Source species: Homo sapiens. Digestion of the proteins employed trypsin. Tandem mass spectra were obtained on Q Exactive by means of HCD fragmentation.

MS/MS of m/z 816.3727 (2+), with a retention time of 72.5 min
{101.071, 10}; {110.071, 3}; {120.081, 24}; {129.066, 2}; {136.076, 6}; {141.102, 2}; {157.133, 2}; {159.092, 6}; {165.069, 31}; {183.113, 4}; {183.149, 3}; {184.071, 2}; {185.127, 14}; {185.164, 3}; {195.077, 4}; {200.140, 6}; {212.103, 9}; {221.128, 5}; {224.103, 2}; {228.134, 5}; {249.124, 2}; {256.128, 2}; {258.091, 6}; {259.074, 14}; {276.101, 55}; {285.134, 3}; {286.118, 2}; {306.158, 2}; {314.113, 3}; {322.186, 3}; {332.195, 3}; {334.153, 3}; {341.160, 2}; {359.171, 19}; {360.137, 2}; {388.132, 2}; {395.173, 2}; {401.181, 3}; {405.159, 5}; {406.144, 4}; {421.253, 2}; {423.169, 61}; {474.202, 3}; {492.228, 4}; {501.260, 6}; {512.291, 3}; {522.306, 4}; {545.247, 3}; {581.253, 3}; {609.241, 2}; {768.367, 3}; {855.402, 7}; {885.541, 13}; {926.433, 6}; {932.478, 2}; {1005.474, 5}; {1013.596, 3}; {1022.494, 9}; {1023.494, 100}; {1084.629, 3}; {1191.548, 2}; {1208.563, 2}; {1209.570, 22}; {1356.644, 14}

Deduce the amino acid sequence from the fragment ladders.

The precursor sits at m/z 816.3727 with charge 2+, so the neutral mass is 1630.731 Da.

Beginning at water plus a proton (19.018), read the y ions from the C-terminus:
y1 185.127: +166.109 = R(+10.01)
y2 332.195: +147.068 = F
y3 492.228: +160.033 = C(+57.02)
y5 768.367: +276.139 = a gap that could be L/I + Y
y6 855.402: +87.035 = S
y7 926.433: +71.031 = A
y8 1023.494: +97.061 = P
y9 1209.570: +186.076 = W
y10 1356.644: +147.074 = F
Last y -> MH+ (whole peptide): 275.09 = a gap that could be M(+15.99) + Q

The b ions, taken from the N-terminus, build up from a proton (1.007):
b2 276.101: +275.094 = a gap that could be M(+15.99) + Q
b3 423.169: +147.068 = F
b4 609.241: +186.072 = W

That gives [275.094]FWPAS[276.139]C(+57.02)FR(+10.01); these steps do not settle the rest.

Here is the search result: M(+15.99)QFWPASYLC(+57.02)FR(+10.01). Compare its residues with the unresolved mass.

275.094: M(+15.99)Q, 275.094 by calculation
276.139: YL, 276.147 by calculation
Peptide mass: 1630.730 Da (calculated).

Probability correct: 99%
Fragment assignments: 101.071 (Q immonium), 120.081 (F immonium), 136.076 (Y immonium), 159.092 (W immonium), 185.127 (y1), 212.103 (b2-CH4SO), 256.128 (PAS internal), 258.091 (b2-H2O), 259.074 (b2-NH3), 276.101 (b2), 306.158 (FW-CO internal), 332.195 (y2), 334.153 (FW internal), 359.171 (b3-CH4SO), 395.173 (a3), 405.159 (b3-H2O), 406.144 (b3-NH3), 423.169 (b3), 492.228 (y3), 545.247 (b4-CH4SO), 581.253 (a4), 609.241 (b4), 768.367 (y5), 855.402 (y6), 926.433 (y7), 1005.474 (y8-H2O), 1023.494 (y8), 1191.548 (y9-H2O), 1209.570 (y9), 1356.644 (y10)